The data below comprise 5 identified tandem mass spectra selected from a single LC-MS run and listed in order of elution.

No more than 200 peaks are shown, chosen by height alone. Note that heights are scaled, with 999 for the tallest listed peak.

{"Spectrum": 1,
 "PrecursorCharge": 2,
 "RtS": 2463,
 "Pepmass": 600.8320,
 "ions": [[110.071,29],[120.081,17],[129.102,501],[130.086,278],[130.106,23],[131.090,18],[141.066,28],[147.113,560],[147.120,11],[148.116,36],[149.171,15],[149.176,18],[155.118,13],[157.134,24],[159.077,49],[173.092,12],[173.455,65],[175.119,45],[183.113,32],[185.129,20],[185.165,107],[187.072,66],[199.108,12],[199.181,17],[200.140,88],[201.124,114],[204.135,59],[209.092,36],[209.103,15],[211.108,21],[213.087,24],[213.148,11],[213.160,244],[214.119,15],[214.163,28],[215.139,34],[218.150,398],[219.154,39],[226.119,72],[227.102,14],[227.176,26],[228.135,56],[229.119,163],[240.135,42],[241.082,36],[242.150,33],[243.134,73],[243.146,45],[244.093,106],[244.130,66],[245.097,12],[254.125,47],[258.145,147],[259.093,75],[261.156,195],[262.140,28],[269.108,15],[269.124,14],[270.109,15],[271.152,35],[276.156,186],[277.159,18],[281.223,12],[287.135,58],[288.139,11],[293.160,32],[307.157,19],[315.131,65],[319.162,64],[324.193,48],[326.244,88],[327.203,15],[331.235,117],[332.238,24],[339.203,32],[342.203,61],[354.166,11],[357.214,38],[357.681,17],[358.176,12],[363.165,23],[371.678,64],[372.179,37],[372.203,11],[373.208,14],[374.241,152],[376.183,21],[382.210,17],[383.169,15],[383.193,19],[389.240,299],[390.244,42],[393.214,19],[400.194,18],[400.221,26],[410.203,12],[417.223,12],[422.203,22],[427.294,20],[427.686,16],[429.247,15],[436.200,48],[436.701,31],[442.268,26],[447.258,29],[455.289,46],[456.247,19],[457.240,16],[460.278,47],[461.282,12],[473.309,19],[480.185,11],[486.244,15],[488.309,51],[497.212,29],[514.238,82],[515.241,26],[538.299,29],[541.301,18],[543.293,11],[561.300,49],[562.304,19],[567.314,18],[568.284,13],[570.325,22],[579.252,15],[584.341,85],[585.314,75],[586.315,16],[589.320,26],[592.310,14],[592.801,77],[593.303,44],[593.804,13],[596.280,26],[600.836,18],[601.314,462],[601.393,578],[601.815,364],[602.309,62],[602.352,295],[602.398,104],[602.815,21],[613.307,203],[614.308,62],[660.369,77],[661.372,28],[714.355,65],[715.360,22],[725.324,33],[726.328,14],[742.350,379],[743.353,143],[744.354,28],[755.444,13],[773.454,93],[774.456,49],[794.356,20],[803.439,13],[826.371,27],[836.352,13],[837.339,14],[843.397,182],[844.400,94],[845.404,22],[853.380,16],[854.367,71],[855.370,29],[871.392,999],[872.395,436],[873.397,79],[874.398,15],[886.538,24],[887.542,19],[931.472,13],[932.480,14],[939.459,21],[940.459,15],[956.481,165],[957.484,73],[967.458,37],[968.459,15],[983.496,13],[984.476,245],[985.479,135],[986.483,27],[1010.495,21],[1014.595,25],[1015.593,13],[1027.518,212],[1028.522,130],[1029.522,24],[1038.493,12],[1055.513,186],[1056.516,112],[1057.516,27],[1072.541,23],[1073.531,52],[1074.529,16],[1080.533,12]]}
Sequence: GEGAILVNKDGK
Assignment confidence: 0.99
Mods: none; Elemental formula: C51H89N15O18; Theoretical neutral mass: 1199.6510 Da
Assigned peaks:
147.113 y1
129.102 y1-H2O
130.086 y1-NH3
244.093 b3
773.454 y7
660.369 y6
187.072 b2
315.131 b4
319.162 y3
204.135 y2
287.135 a4
159.077 a2
774.456 y7 13C
561.300 y5
148.116 y1 13C
447.258 y4
661.372 y6 13C
1014.595 y10
886.538 y8
130.106 y1-H2O 13C
562.304 y5 13C
887.542 y8 13C
131.090 y1-NH3 13C
541.301 b6
600.836 parent++
429.247 y4-H2O
755.444 y7-H2O
1015.593 y10 13C
245.097 b3 13C
410.203 b5-H2O
543.293 y5-H2O
288.139 a4 13C
Likely co-fragmented peptide: NRENVEELAK (2+, m/z 601.31): y2 218.150, b2 271.152, y3 331.235, b3 400.194, y4 460.278, b4 514.238, y5 589.320, b5 613.307, b6 742.350, b7 871.392, y8 931.472, b8 984.476, b9 1055.513

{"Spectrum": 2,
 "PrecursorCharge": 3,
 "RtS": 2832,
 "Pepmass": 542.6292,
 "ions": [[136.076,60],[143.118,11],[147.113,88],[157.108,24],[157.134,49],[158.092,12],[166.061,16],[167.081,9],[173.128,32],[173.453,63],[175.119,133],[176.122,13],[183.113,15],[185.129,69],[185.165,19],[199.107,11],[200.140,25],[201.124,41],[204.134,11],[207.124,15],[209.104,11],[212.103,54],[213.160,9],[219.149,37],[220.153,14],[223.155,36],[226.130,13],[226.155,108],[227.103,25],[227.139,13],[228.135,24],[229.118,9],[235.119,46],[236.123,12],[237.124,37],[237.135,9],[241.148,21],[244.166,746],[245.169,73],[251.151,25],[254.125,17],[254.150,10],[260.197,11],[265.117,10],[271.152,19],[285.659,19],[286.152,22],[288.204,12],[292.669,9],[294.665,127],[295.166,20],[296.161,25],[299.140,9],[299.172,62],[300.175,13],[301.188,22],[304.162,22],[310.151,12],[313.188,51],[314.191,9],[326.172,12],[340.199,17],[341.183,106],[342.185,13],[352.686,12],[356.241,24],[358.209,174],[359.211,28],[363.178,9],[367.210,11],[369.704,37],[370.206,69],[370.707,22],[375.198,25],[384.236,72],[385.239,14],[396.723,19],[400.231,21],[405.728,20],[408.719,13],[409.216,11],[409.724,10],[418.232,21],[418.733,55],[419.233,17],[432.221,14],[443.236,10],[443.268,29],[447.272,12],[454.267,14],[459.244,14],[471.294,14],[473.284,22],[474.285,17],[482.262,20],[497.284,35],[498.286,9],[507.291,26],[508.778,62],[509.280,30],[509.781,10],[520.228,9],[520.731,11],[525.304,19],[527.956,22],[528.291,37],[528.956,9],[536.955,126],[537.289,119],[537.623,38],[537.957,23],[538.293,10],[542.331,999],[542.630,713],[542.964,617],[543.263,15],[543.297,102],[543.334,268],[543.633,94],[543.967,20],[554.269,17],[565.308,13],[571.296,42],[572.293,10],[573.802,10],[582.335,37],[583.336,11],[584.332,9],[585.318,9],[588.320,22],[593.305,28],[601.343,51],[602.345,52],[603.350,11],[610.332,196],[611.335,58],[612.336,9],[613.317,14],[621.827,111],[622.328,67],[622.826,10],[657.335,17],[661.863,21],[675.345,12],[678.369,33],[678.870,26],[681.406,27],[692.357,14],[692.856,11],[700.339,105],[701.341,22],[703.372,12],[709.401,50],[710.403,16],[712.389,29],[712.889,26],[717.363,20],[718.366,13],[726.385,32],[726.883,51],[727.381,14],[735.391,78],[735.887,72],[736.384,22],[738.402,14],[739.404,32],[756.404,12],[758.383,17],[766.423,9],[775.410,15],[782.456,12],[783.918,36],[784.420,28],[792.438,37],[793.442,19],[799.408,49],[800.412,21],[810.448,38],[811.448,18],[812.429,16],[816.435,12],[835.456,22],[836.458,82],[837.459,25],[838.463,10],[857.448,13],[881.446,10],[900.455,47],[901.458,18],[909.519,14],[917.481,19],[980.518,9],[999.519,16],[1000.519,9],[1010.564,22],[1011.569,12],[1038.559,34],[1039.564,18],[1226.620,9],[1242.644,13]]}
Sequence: RNIPEVTVEQRER
Assignment confidence: 0.99
Mods: none; Elemental formula: C67H116N24O23; Theoretical neutral mass: 1624.8645 Da
Assigned peaks:
542.630 parent+++
542.964 parent+++ 13C
610.332 b5
175.119 y1
294.665 y4++
536.955 parent-NH3+++
537.289 parent-NH3+++ 13C
621.827 y10++
700.339 y5-NH3
543.297 parent+++ 13C2
543.633 parent+++ 13C3
735.391 y12++
735.887 y12++ 13C
384.236 b3
622.328 y10++ 13C
508.778 y8++
611.335 b5 13C
726.883 y12-NH3++
709.401 b6
799.408 y6-NH3
900.455 y7-NH3
571.296 y4-NH3
537.623 parent-NH3+++ 13C2
810.448 b7
792.438 b7-H2O
582.335 a5
1038.559 b9
678.369 y11++
726.385 b12++
509.280 y8++ 13C
593.305 b5-NH3
681.406 a6
678.870 y11++ 13C
356.241 a3
157.108 y1-H2O
537.957 parent-NH3+++ 13C3
588.320 y4
286.152 y2-H2O
701.341 y5-NH3 13C
304.162 y2
736.384 y12++ 13C2
1010.564 a9
661.863 b11++
241.148 b4++
800.412 y6-NH3 13C
295.166 y4++ 13C
405.728 b7++
717.363 y5
285.659 y4-H2O++
271.152 b2
917.481 y7
793.442 b7-H2O 13C
396.723 b7-H2O++
901.458 y7-NH3 13C
811.448 b7 13C
1039.564 b9 13C
254.125 b2-NH3
999.519 y8-NH3
710.403 b6 13C
727.381 y12-NH3++ 13C
613.317 y10-NH3++
385.239 b3 13C
909.519 b8
459.244 y7++
1242.644 y10
718.366 y5 13C
408.719 y6++
176.122 y1 13C
782.456 a7
326.172 internal PEV
158.092 y1-NH3
816.435 y6
1011.569 a9 13C
367.210 b3-NH3
583.336 a5 13C
443.236 y3-NH3
622.826 y10++ 13C2
509.781 y8++ 13C2
1000.519 y8-NH3 13C
612.336 b5 13C2

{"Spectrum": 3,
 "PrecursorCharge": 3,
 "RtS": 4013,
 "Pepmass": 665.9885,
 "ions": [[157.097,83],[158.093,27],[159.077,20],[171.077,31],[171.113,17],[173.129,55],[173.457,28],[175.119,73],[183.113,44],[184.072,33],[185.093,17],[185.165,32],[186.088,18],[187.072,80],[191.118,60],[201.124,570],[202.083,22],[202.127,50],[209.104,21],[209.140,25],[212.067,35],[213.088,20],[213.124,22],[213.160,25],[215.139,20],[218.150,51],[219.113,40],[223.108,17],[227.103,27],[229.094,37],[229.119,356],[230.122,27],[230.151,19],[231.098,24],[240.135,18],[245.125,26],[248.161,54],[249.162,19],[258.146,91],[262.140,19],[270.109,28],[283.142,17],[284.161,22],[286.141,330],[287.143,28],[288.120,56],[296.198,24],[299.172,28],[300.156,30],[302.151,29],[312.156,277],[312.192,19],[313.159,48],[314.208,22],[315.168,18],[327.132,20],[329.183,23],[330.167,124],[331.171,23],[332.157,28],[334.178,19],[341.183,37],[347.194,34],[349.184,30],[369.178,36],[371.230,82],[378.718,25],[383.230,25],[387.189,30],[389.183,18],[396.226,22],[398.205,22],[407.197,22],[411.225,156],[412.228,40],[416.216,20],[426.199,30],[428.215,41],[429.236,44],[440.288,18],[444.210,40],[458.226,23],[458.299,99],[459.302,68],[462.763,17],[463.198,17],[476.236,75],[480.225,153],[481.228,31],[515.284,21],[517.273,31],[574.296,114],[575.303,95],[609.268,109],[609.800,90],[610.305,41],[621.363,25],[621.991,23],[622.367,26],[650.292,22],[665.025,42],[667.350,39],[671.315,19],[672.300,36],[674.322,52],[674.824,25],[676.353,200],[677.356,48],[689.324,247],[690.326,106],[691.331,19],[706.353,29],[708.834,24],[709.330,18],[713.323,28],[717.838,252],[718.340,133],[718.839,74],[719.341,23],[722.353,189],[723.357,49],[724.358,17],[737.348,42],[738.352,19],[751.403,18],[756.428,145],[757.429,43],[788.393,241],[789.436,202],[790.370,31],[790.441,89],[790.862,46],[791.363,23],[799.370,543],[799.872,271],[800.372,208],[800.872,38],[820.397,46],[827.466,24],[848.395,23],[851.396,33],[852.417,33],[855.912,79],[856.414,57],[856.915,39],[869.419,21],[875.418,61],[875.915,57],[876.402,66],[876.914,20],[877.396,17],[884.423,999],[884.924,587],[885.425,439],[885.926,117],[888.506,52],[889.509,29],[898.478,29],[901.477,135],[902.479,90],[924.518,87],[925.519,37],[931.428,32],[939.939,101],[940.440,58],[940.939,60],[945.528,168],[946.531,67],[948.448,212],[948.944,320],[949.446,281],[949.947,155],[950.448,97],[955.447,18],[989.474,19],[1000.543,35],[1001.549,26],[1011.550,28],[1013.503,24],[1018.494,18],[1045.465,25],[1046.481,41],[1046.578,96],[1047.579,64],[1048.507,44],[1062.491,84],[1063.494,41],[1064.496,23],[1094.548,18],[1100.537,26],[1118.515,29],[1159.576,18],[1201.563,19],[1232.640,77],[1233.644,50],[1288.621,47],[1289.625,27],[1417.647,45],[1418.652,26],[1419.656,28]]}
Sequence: VEGLYSERNPELEMSSR
Assignment confidence: 0.99
Mods: none; Elemental formula: C83H134N24O31S; Theoretical neutral mass: 1994.9368 Da
Assigned peaks:
884.423 y15++
884.924 y15++ 13C
201.124 a2
799.370 y13++
885.425 y15++ 13C2
229.119 b2
286.141 b3
948.944 y16++
949.446 y16++ 13C
799.872 y13++ 13C
717.838 y12++
948.448 y8
800.372 y13++ 13C2
722.353 y6
949.947 y16++ 13C2
480.225 y4
718.340 y12++ 13C
885.926 y15++ 13C3
609.268 y5
939.939 y16-H2O++
950.448 y16++ 13C3
258.146 a3
609.800 y10++
1062.491 y9
187.072 internal EG
855.912 y14++
718.839 y12++ 13C2
175.119 y1
875.418 y15-H2O++
940.939 y16-H2O++ 13C2
940.440 y16-H2O++ 13C
856.414 y14++ 13C
875.915 y15-H2O++ 13C
674.322 y11++
202.127 a2 13C
723.357 y6 13C
790.862 y13-NH3++
1417.647 y12-NH3
1048.507 b9
1063.494 y9 13C
610.305 y10++ 13C
856.915 y14++ 13C2
800.872 y13++ 13C3
851.396 y7
931.428 y8-NH3
481.228 y4 13C
790.370 y13-H2O++
349.184 y3
300.156 internal EGL
426.199 y7++
332.157 y3-NH3
287.143 b3 13C
1419.656 y12-NH3 13C2
227.103 internal PE
230.122 b2 13C
158.093 y1-NH3
1418.652 y12-NH3 13C
245.125 y2-NH3
674.824 y11++ 13C
1045.465 y9-NH3
708.834 y12-H2O++
1064.496 y9 13C2
331.171 y3-H2O
719.341 y12++ 13C3
791.363 y13-NH3++ 13C
159.077 internal EG-CO
1201.563 y10-NH3
334.178 internal GLY
709.330 y12-H2O++ 13C
463.198 y4-NH3
724.358 y6 13C2
171.113 internal GL
Likely co-fragmented peptide: DLTVIVDGGGQQK (2+, m/z 665.35): b3 330.167, b4 429.236, y5 517.273, y6 574.296, y7 689.324, y8 788.393, y9 901.477, y10 1000.543

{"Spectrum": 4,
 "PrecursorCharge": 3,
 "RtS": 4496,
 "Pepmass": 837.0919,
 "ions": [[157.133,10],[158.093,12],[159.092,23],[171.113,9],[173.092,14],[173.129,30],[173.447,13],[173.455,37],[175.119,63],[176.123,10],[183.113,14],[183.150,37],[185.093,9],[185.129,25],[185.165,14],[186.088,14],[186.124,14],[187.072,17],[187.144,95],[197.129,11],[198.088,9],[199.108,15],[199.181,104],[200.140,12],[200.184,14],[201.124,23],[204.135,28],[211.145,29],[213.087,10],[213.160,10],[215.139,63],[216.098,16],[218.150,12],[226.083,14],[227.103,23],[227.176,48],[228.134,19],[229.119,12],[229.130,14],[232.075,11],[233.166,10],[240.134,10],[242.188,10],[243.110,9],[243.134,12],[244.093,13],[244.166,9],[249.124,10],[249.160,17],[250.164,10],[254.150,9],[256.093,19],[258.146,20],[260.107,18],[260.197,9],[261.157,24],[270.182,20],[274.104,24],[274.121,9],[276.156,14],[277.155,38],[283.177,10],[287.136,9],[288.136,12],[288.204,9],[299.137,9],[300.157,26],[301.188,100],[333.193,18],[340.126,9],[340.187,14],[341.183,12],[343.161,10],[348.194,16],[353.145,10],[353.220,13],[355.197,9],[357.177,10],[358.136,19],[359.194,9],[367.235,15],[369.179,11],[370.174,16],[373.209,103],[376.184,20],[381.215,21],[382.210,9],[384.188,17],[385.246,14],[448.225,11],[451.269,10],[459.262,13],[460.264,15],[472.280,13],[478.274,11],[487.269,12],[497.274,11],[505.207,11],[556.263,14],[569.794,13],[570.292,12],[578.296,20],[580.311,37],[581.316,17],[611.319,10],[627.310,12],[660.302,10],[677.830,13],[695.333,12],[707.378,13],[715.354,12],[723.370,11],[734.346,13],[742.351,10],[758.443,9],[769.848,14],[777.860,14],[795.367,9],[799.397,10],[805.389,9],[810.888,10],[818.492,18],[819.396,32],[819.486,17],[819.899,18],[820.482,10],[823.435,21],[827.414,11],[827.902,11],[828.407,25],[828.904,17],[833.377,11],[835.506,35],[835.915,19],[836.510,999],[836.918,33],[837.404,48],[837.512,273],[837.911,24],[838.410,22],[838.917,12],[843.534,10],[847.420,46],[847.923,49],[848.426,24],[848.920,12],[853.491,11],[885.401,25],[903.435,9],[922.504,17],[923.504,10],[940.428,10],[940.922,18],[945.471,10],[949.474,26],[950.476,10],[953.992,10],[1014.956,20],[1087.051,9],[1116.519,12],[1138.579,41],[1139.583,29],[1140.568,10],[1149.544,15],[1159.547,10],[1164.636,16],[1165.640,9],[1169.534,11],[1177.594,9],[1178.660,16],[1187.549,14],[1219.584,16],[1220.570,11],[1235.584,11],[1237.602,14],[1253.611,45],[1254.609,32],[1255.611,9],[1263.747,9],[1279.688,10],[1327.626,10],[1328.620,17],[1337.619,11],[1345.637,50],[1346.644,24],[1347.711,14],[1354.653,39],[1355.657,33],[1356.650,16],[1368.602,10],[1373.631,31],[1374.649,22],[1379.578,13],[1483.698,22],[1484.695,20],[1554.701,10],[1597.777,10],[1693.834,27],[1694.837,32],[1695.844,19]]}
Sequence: IVANTTAELLETDSEVKDEIYR
Assignment confidence: 0.90
Mods: none; Elemental formula: C108H177N27O41; Theoretical neutral mass: 2508.2595 Da
Assigned peaks:
175.119 y1
1253.611 y10
1138.579 y9
1354.653 y11
580.311 y4
1355.657 y11 13C
1254.609 y10 13C
1139.583 y9 13C
1483.698 y12
823.435 y6
381.215 b4-NH3
1484.695 y12 13C
581.316 y4 13C
922.504 y7
1356.650 y11 13C2
185.165 a2
569.794 y9++
677.830 y11++
695.333 y5
158.093 y1-NH3
570.292 y9++ 13C
627.310 y10++
1235.584 y10-H2O
1337.619 y11-NH3
742.351 y12++
176.123 y1 13C
923.504 y7 13C
799.397 y21+++
213.160 b2
451.269 y3
1255.611 y10 13C2

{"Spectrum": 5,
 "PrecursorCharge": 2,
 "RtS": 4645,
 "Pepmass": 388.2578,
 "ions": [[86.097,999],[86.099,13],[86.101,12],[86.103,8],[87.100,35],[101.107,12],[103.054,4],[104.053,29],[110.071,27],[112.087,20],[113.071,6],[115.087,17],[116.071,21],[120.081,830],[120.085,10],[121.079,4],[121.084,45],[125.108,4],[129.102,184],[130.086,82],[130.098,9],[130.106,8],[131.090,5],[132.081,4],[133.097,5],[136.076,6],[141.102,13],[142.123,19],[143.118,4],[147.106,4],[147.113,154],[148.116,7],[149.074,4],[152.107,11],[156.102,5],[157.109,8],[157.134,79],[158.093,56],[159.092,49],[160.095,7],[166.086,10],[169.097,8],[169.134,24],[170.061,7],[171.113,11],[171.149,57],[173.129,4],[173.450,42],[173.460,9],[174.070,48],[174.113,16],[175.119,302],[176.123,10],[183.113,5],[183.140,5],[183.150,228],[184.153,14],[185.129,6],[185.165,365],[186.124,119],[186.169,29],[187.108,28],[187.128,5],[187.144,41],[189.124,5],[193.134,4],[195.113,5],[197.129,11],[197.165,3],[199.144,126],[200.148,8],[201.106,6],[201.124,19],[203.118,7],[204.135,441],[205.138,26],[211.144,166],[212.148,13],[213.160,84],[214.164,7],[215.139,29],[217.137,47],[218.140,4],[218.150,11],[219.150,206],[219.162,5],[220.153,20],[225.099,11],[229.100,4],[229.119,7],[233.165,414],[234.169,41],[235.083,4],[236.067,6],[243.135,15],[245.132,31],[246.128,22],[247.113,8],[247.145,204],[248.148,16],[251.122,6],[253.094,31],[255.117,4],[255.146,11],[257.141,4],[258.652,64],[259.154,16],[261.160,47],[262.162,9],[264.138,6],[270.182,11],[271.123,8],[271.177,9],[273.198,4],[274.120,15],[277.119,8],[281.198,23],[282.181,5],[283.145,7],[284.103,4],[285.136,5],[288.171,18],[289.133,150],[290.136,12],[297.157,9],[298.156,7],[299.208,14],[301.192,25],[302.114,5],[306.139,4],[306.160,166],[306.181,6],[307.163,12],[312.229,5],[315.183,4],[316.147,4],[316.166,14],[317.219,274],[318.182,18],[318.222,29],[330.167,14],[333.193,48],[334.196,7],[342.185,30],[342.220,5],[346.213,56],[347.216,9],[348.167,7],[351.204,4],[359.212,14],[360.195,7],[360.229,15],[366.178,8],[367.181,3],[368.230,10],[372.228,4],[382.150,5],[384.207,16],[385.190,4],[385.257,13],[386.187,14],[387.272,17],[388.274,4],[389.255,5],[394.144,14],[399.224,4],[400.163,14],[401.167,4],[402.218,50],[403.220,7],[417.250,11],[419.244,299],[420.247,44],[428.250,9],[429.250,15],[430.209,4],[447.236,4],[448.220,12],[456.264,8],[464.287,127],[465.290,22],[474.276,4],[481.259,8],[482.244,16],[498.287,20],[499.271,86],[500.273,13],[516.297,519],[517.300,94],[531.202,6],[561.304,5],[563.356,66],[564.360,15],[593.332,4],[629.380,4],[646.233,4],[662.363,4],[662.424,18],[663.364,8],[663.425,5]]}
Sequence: IVVFLGK
Assignment confidence: 0.99
Mods: none; Elemental formula: C39H66N8O8; Theoretical neutral mass: 774.5004 Da
Assigned peaks:
86.097 immonium L/I
120.081 immonium F
204.135 y2
233.165 internal FL-CO
185.165 a2
317.219 y3
219.150 internal VF-CO
247.145 internal VF
129.102 y1-H2O
147.113 y1
464.287 y4
199.144 internal VV
186.124 y2-H2O
213.160 b2
130.086 y1-NH3
563.356 y5
171.149 internal VV-CO
346.213 internal VVF
261.160 internal FL
121.084 immonium F 13C
234.169 internal FL-CO 13C
318.222 y3 13C
186.169 a2 13C
187.108 y2-NH3
205.138 y2 13C
465.290 y4 13C
220.153 internal VF-CO 13C
662.424 y6
318.182 internal FLG
248.148 internal VF 13C
564.360 y5 13C
360.229 internal VFL
299.208 y3-H2O
101.107 immonium K
171.113 internal LG
417.250 internal VFLG
347.216 internal VVF 13C
262.162 internal FL 13C
130.106 y1-H2O 13C
200.148 internal VV 13C
148.116 y1 13C
214.164 b2 13C
282.181 y5++
663.425 y6 13C
187.128 y2-H2O 13C
131.090 y1-NH3 13C
312.229 b3
143.118 internal LG-CO

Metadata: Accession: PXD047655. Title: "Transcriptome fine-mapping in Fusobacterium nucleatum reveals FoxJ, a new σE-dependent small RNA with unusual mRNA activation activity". Biological source: Fusobacterium nucleatum subsp. nucleatum ATCC 23726. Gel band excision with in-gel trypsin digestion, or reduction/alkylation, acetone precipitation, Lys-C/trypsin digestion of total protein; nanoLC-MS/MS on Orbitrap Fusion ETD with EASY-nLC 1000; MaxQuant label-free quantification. The peptides result from digestion with trypsin. The instrument was Orbitrap Fusion, and the fragmentation method was HCD.